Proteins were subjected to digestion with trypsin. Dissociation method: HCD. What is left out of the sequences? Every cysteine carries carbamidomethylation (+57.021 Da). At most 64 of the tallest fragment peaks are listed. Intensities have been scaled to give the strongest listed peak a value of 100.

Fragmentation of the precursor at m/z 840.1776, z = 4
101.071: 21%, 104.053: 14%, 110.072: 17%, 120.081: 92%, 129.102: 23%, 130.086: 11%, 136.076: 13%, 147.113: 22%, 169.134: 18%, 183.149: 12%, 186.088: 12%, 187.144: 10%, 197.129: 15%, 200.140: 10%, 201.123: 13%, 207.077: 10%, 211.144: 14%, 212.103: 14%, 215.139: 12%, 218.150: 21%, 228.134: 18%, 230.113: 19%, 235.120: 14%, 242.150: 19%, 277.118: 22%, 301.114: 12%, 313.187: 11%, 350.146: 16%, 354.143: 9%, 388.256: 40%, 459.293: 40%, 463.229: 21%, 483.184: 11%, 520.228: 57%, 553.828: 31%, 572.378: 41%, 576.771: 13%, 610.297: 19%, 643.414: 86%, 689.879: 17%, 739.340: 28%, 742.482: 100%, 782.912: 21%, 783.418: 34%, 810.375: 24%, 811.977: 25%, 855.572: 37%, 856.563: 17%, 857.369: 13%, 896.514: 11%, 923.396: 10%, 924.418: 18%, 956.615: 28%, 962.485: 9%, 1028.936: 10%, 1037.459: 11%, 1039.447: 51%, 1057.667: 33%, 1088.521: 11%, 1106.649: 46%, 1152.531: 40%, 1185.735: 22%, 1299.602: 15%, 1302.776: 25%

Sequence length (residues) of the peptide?
The peptide has 31 residues.

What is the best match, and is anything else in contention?
  PHDIFEANDLFENGNMTQVQTTLVALAGLAK, 0.99

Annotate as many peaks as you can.
- 742.482: y8
- 120.081: immonium F
- 643.414: y7
- 520.228: b9^2
- 1039.447: b9
- 572.378: y6
- 459.293: y5
- 388.256: y4
- 1152.531: b10
- 855.572: y9
- 1057.667: y11
- 739.340: b6
- 956.615: y10
- 810.375: b7
- 129.102: y1-18
- 147.113: y1
- 277.118: internal FE
- 101.071: immonium Q
- 463.229: b4
- 218.150: y2
- 242.150: internal LAG
- 610.297: b5
- 230.113: internal TQ
- 228.134: internal QV
- 924.418: b8
- 110.072: immonium H
- 350.146: b3
- 1299.602: b11
- 197.129: internal TL-18
- 235.120: b2
- 104.053: immonium M
- 212.103: internal TQ-18
- 201.123: y2-17
- 576.771: b10^2
- 215.139: internal TL
- 301.114: internal AND
- 186.088: internal AN
- 130.086: y1-17
- 313.187: internal ALAG
- 1037.459: b18^2
- 200.140: y2-18
- 187.144: internal TL-28
- 1028.936: b18-17^2

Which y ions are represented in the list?
y1, y2, y4, y5, y6, y7, y8, y9, y10 and y11.

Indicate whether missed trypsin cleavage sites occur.
Missed cleavages: none.

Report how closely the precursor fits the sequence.
Calculation gives m/z 840.1750, hence an error of +3.0 ppm.